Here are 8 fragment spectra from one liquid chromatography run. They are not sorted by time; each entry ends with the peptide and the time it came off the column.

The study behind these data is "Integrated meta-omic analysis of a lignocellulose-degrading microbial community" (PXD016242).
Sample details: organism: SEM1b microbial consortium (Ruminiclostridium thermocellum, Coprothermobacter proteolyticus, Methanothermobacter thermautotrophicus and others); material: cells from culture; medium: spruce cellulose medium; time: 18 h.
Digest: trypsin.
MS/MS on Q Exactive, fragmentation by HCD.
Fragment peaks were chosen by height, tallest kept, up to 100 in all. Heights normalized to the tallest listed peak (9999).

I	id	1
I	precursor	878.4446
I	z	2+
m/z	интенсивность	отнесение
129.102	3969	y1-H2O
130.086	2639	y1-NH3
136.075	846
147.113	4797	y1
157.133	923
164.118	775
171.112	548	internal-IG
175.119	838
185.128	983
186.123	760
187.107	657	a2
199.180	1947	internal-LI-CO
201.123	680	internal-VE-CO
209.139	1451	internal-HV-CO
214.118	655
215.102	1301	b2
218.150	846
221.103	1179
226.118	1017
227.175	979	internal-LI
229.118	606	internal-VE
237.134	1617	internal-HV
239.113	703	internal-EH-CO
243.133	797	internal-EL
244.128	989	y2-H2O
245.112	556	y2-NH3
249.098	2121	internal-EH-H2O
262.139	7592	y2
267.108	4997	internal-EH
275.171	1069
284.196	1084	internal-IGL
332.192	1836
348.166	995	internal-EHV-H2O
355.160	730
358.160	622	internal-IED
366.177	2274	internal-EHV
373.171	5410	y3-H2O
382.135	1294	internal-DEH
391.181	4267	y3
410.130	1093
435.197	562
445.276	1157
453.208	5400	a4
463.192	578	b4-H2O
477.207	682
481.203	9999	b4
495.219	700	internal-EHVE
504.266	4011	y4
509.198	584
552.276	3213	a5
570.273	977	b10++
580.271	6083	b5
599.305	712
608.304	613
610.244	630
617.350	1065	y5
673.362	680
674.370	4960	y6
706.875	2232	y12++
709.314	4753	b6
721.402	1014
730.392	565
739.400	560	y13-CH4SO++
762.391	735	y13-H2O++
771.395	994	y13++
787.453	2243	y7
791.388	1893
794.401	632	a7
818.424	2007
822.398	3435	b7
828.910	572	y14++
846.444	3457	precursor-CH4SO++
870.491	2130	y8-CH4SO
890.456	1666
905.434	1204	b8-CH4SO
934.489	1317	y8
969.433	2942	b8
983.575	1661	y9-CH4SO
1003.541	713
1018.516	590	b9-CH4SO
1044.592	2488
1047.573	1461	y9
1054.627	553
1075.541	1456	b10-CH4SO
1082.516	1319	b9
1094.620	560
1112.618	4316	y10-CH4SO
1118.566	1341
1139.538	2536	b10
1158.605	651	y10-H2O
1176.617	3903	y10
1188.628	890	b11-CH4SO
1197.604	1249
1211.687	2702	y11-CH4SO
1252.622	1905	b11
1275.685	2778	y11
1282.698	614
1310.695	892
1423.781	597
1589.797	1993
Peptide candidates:
- VDEHVELM[Oxidation]IGLIEDK (almost certain)
RT (min): 26.4

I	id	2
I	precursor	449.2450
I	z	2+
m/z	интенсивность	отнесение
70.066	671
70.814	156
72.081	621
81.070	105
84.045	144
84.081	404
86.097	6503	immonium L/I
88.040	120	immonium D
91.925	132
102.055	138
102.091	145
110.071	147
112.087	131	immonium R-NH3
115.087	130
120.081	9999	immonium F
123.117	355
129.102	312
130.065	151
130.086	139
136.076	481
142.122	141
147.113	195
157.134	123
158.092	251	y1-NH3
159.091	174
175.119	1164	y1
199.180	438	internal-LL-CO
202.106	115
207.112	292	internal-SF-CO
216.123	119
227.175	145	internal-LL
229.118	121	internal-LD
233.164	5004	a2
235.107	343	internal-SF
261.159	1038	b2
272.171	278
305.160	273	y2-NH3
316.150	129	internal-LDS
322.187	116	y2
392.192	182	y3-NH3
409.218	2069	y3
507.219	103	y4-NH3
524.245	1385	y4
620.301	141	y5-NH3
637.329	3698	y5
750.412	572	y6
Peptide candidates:
- FLLDSFR (almost certain)
RT (min): 30.4

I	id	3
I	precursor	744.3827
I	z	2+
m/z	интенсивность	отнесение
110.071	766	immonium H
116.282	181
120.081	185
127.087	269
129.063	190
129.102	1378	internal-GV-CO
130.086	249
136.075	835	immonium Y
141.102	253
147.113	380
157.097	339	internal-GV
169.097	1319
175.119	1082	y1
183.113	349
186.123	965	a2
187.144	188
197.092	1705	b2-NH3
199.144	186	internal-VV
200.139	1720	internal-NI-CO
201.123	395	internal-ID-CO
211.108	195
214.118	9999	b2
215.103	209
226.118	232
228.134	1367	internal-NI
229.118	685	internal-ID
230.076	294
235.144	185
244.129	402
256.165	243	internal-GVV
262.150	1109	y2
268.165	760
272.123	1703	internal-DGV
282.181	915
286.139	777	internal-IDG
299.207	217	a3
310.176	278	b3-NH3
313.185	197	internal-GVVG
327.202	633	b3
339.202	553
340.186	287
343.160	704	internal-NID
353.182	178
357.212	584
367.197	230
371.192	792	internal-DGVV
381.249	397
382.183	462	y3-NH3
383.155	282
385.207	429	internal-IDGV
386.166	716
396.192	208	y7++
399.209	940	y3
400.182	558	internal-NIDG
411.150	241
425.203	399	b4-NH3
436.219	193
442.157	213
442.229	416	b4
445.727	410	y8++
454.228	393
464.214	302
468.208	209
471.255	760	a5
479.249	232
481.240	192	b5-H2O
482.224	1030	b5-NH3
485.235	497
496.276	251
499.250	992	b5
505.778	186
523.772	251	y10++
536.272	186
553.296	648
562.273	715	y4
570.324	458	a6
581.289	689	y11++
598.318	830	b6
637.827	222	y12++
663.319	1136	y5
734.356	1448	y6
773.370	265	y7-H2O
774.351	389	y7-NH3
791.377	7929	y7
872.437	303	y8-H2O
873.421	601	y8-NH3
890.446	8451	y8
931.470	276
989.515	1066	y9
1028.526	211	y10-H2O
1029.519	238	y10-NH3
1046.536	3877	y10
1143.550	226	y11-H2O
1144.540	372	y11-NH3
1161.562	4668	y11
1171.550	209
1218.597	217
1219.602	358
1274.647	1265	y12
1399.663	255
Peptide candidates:
- VNIDGVVGATYHSR (almost certain)
RT (min): 16.0

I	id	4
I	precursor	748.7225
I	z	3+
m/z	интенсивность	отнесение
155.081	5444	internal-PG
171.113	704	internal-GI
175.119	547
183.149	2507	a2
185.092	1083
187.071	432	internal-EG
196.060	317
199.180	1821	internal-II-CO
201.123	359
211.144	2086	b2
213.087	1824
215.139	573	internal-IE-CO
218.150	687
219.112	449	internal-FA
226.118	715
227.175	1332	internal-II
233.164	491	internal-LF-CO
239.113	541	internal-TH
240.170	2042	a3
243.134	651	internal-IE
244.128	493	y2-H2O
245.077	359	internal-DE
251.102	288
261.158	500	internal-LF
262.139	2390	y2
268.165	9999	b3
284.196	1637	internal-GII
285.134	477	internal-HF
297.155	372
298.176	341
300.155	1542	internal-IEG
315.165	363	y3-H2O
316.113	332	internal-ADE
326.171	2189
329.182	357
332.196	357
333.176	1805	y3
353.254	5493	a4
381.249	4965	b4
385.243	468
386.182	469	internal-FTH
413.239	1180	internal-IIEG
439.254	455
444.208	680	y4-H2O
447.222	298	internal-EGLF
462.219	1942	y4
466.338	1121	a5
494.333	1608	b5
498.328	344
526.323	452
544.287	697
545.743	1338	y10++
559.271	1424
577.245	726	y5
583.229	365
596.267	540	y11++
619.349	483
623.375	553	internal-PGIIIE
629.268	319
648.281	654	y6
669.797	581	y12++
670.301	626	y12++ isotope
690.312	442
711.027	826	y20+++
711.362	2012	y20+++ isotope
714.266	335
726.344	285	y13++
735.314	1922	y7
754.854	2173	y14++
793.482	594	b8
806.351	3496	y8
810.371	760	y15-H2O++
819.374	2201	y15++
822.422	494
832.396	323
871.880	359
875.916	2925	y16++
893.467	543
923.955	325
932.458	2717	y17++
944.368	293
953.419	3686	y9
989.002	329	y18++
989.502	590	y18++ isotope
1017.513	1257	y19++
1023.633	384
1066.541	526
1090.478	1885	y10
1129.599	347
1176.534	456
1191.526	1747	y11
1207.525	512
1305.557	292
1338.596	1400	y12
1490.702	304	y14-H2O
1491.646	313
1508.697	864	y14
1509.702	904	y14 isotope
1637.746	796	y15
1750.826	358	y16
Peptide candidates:
- LPGIIIEGLFTHFASADEADK (almost certain)
RT (min): 49.1

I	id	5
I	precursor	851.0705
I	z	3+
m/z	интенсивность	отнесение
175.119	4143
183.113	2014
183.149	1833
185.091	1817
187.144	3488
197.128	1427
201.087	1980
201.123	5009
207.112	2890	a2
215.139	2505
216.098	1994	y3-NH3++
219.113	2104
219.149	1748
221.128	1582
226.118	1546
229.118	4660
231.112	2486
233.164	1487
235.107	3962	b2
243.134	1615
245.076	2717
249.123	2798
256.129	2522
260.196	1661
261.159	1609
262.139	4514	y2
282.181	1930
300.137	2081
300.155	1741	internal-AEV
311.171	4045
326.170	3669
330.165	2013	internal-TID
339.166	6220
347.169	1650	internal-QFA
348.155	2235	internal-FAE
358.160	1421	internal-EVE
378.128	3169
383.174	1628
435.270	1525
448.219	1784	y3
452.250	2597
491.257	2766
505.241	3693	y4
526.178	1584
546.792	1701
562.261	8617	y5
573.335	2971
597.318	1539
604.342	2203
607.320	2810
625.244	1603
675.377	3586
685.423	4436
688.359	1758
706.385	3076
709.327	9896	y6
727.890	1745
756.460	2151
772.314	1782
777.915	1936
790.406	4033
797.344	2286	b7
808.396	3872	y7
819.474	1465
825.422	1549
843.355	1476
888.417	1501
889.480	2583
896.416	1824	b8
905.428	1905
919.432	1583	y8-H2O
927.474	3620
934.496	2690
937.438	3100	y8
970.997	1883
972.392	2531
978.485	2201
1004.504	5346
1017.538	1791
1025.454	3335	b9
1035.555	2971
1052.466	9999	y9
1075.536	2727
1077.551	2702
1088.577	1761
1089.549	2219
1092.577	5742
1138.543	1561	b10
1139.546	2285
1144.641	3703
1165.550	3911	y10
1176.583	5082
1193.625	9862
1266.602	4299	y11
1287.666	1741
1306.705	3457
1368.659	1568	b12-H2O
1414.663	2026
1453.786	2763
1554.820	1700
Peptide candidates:
- YASQFAEVELFTIDEVFGGWDK (almost certain)
RT (min): 69.7

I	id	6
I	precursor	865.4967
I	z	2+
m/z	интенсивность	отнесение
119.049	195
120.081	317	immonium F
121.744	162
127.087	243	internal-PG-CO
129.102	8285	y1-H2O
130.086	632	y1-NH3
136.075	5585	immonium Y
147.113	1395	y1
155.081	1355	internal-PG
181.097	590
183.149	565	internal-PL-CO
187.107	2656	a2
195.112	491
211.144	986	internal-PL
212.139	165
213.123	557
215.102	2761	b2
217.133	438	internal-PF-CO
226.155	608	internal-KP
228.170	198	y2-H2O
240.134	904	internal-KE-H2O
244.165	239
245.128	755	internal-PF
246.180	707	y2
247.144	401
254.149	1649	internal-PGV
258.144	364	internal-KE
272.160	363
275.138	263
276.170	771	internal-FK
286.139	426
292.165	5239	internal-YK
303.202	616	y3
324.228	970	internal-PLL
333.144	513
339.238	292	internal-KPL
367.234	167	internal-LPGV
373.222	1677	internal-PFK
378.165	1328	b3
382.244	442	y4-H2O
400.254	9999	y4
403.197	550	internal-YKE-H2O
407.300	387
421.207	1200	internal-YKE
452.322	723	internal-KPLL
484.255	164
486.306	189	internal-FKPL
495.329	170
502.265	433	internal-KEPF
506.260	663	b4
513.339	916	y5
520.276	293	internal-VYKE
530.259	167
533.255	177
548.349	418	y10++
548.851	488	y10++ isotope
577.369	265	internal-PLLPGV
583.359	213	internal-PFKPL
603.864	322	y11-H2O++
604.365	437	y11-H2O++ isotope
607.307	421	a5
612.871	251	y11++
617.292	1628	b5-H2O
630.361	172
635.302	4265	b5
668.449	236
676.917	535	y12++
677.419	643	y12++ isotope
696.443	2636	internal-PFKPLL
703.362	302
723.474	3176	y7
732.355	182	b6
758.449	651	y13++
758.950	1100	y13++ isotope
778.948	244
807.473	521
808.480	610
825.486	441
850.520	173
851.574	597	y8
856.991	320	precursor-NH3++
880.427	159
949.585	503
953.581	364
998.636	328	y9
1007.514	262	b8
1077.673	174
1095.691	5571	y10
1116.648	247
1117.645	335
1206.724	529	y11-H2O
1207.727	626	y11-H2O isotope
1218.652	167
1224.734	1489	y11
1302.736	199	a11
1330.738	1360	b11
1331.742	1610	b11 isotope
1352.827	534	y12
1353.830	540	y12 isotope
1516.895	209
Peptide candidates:
- DVYKEPFKPLLPGVK (almost certain)
RT (min): 21.8

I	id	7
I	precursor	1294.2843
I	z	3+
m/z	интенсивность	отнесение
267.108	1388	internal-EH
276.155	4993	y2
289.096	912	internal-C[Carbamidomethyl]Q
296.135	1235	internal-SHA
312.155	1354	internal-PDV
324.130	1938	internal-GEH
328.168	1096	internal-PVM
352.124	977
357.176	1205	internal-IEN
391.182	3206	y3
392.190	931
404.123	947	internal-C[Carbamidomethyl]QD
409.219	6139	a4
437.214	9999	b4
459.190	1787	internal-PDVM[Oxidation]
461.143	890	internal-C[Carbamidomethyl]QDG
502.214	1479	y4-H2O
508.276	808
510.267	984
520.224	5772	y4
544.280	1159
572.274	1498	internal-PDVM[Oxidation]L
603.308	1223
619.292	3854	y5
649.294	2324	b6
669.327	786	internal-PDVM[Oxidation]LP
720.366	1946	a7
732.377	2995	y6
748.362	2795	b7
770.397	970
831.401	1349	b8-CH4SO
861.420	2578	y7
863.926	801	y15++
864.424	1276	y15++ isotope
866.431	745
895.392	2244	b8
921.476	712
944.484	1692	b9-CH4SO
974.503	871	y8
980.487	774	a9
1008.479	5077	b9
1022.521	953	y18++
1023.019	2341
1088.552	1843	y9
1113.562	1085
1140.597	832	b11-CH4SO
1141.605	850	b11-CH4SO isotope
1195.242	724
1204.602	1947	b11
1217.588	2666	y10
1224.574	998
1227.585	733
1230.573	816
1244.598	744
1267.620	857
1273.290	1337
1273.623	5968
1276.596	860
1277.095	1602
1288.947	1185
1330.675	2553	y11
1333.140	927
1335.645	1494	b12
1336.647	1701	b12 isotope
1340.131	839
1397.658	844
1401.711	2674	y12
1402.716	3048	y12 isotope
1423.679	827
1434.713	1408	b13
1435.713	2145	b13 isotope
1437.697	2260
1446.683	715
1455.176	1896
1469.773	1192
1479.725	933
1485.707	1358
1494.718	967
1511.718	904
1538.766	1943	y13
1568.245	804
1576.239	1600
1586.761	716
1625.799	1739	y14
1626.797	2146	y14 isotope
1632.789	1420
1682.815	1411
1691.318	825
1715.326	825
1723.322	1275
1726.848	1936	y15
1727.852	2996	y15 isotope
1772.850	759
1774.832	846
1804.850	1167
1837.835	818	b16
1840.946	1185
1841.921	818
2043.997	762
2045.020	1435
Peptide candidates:
- IGEHPDVM[Oxidation]LPVMVC[Carbamidomethyl]QDGFITSHAIENIELVEDEK (almost certain)
RT (min): 44.2

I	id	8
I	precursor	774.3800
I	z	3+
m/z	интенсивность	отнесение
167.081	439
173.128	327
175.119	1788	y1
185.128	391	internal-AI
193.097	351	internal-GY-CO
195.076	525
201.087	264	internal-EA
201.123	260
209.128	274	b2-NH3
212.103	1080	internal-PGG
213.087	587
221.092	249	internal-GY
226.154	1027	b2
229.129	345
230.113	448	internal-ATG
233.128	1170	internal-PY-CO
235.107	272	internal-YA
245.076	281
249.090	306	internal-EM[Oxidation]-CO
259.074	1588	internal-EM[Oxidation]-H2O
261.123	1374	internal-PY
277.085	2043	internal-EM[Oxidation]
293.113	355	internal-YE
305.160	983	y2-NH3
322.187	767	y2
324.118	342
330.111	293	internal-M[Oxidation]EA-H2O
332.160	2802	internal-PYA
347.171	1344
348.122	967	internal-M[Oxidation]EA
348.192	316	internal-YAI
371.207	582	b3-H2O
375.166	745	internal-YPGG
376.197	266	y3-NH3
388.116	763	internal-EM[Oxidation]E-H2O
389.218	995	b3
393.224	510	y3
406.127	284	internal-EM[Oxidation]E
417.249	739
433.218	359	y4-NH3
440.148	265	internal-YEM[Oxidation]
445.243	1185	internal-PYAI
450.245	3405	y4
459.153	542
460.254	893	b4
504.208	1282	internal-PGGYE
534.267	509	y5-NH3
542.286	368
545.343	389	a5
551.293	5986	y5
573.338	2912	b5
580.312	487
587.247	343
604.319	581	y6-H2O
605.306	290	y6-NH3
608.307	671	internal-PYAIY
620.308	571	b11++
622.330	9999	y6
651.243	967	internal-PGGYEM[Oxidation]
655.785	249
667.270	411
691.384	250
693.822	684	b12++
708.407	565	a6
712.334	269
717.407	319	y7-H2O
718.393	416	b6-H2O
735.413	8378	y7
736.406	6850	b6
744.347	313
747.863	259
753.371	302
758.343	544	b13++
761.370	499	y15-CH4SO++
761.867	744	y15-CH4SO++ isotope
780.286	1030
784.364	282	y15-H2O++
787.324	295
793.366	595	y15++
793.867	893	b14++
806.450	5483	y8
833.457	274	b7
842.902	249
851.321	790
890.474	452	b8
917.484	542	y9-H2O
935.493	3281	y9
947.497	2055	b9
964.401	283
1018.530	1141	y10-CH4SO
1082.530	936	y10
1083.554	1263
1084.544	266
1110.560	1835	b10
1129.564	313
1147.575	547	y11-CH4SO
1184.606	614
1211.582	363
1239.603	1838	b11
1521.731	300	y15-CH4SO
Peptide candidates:
- KPYAIYPGGYEM[Oxidation]EALATGAFR (almost certain)
RT (min): 26.1